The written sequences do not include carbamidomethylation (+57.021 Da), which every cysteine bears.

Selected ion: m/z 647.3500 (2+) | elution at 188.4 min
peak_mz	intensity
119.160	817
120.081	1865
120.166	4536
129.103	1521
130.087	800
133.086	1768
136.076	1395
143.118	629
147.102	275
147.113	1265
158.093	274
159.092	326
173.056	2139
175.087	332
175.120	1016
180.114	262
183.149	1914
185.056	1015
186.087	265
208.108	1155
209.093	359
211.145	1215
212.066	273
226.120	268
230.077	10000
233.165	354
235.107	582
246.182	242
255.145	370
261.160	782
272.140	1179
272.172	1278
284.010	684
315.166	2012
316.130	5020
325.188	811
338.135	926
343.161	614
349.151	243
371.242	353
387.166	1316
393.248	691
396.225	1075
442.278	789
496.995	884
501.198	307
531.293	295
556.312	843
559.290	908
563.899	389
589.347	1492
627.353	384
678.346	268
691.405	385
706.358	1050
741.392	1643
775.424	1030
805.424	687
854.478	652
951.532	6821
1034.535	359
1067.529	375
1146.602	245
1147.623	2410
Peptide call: DGGLPINAYFVK
Confidence: 99%
Modifications: none
Formula: C61H92N14O17
Bond coverage: 10 of 11
Taxon: Homo sapiens
Neutral mass: 1292.685 Da
Residues whose order the peaks leave open: D1-G2
Fragment ions: y1 +K at 147.113, y2 +V at 246.182, y3 +F at 393.248, y4 +Y at 556.312, y5 +A at 627.353, y6 +N at 741.392, y7 +I at 854.478, y8 +P at 951.532, b2 +DG at 173.056, b3 +G at 230.077, b4 +L at 343.161, y1-H2O at 129.103, y1-NH3 at 130.087, b3-H2O at 212.066, a4 at 315.166, internal PIN at 325.188, internal NAY at 349.151, internal PINA at 396.225, internal PINAY at 559.290, internal PINAYF at 706.358, Imm-F at 120.081, Imm-Y at 136.076

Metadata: Origin (species): Homo sapiens. Sample details: strain: HEK293T; material: cells; method: Q Exactive, data-dependent MS/MS. The proteins underwent trypsin digestion. Fragment ions were generated by HCD.